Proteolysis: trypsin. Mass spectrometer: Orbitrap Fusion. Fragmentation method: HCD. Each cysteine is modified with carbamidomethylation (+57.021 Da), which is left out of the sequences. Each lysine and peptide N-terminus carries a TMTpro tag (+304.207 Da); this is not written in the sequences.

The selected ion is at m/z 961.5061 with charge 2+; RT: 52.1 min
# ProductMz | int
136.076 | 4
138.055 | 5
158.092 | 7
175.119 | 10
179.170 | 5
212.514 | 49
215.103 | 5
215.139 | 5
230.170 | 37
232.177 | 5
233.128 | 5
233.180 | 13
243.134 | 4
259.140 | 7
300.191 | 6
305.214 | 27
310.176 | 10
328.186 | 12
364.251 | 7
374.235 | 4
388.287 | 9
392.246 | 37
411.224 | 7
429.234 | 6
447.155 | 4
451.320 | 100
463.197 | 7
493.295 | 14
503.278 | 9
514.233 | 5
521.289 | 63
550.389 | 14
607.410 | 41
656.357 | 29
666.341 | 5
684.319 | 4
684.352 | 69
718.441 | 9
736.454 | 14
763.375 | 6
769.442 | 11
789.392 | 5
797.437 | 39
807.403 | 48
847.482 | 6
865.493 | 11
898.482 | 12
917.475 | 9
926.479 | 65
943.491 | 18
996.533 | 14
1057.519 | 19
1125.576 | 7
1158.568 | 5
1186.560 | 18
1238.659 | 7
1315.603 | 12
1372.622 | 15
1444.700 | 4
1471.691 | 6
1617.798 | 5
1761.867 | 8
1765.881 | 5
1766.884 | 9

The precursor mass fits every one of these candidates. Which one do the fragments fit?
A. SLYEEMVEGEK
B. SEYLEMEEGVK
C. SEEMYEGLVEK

B.

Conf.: 0.99
Annotation: 136.08 = Y immonium; 215.14 = int. LE-CO; 243.13 = int. LE; 305.21 = cleaved tag; 364.25 = a1; 392.25 = b1; 447.16 = int. MEEG; 451.32 = y1; 493.30 = a2; 503.28 = b2-H2O; 521.29 = b2; 550.39 = y2; 607.41 = y3; 656.36 = a3; 666.34 = b3-H2O; 684.35 = b3; 718.44 = y4-H2O; 736.45 = y4; 769.44 = a4; 797.44 = b4; 847.48 = y5-H2O; 865.49 = y5; 898.48 = a5; 926.48 = b5; 996.53 = y6; 1057.52 = b6; 1125.58 = y7; 1158.57 = a7; 1186.56 = b7; 1238.66 = y8; 1315.60 = b8; 1372.62 = b9; 1471.69 = b10